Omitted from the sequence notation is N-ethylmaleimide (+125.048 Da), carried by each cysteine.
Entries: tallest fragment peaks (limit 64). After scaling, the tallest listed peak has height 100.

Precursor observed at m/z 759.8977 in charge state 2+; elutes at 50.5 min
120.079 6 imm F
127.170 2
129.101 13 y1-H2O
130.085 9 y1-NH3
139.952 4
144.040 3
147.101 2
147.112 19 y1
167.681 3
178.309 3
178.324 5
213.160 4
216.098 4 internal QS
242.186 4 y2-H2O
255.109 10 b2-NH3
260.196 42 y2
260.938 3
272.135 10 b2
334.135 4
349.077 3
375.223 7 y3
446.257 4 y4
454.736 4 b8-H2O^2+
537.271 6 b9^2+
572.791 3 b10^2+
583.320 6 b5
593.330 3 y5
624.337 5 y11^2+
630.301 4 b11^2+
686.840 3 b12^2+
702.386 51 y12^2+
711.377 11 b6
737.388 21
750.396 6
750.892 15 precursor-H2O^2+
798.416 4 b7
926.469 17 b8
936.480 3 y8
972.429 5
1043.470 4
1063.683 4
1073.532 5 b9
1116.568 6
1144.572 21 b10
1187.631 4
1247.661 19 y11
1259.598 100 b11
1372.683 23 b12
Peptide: DRPTIQSQFADLK
Posterior probability: 0.99
PTMs: none
Intensity explained: 83%
Cleavages seen: 10 of 12
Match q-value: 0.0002
Measured neutral mass: 1517.781 Da
Stretches of unproven order: P3-I5

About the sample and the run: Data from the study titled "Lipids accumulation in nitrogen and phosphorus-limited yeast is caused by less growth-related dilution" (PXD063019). Species in the dataset: Yarrowia lipolytica and Rhodotorula toruloides. Experimental condition: strain: IFO0880; material: cells; method: label-free data-dependent acquisition, Orbitrap Fusion Lumos. The protease here was trypsin. Fragmentation type: HCD.